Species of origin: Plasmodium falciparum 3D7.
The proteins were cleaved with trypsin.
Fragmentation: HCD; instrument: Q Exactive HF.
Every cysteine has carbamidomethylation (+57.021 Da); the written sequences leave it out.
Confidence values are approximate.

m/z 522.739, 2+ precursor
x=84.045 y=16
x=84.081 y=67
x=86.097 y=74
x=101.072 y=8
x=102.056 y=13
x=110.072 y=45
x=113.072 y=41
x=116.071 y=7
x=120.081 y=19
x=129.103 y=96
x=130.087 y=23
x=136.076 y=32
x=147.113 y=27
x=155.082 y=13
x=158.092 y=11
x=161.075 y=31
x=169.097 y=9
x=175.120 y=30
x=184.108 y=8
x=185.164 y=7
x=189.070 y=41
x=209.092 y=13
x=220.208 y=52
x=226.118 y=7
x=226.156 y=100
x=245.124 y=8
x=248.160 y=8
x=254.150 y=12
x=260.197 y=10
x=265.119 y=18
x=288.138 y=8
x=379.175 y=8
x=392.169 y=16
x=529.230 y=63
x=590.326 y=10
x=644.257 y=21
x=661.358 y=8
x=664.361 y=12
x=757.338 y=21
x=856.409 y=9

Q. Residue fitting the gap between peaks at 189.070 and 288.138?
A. The gap comes to 99.068. The residue that fits is valine (V), residue mass 99.068.

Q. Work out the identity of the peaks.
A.
175.120  y(1)
392.169  y(3)
529.230  y(4)
265.119  y(4)²⁺
644.257  y(5)
757.338  y(6)
379.175  y(6)²⁺
856.409  y(7)
189.070  b(2)
288.138  b(3)
158.092  y(1)-NH3
161.075  a(2)
86.097  immonium L/I
110.072  immonium H

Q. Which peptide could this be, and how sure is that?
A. GMVLDHGCR - almost certain

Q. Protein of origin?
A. T-complex protein 1 subunit zeta (PF3D7_0608700, C6KST5), residues 213 to 221.

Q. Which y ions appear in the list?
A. y1, y3, y4, y5, y6 and y7.